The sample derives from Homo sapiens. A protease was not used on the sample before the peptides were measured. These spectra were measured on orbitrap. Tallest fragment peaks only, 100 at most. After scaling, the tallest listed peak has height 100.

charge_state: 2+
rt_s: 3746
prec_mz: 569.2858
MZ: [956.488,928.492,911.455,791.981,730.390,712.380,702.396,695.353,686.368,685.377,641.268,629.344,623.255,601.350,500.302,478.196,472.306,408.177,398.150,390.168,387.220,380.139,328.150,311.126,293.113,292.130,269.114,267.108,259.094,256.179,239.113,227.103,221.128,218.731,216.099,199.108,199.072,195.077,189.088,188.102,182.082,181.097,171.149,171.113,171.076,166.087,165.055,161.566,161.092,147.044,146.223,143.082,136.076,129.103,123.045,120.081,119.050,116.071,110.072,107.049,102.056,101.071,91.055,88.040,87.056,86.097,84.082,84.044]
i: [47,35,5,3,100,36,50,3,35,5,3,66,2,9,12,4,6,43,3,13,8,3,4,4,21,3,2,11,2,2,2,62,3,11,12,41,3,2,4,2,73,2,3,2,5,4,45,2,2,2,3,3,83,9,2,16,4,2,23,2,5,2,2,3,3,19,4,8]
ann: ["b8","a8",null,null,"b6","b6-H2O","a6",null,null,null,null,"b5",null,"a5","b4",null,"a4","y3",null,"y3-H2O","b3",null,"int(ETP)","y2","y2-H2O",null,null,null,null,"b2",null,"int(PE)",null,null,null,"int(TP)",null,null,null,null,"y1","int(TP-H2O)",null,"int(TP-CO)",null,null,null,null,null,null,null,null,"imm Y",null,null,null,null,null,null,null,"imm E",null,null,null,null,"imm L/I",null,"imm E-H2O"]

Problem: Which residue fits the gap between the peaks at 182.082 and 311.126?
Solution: The interval measures 129.044 and matches glutamate (E), residue mass 129.043.

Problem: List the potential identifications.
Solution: RVMLETPEY [near certain, 99%]

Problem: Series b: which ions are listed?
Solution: b2, b3, b4, b5, b6 and b8.

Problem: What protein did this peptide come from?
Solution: CYFIP-related Rac1 interactor B (CYRIB, Q9NUQ9), residues 232 to 240.